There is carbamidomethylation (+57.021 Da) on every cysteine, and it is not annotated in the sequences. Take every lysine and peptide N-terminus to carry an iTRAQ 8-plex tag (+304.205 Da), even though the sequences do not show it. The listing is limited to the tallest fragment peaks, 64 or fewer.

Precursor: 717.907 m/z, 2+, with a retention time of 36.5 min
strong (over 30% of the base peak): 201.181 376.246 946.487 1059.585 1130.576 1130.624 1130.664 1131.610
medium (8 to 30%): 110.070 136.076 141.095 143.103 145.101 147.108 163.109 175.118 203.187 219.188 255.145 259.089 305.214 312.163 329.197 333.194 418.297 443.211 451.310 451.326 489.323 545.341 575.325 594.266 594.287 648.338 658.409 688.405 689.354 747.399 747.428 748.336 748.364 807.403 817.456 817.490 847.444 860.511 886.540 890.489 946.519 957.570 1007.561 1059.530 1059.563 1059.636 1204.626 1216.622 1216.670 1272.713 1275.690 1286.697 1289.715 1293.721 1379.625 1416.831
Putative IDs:
- AIEEIFVGPR, probability 99%
Modifications: only the fixed ones; Formula: C59[13C]7H107N16[15N]O18; Theoretical neutral mass: 1433.8185 Da; Bond coverage: 8 of 9; Precursor neutral mass: 1433.799 Da; Order taken from the database: G8-P9
Peak assignments: {"y1": 175.118, "y2-NH3": 255.145, "y3-NH3": 312.163, "y3": 329.197, "b1": 376.246, "b2": 489.323, "y5": 575.325, "y6": 688.405, "b4": 747.428, "y7": 817.456, "b5": 860.511, "y8": 946.487, "b6": 1007.561, "y9": 1059.585}

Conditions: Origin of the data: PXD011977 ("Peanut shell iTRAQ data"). This one is from Arachis hypogaea. Recorded for this sample: run type: fraction series; material: shell; extract: high-pH reversed-phase peptide fraction; itraq channels: mixed treatment conditions. Protease for the digest: trypsin. The peptides were measured on TripleTOF 5600.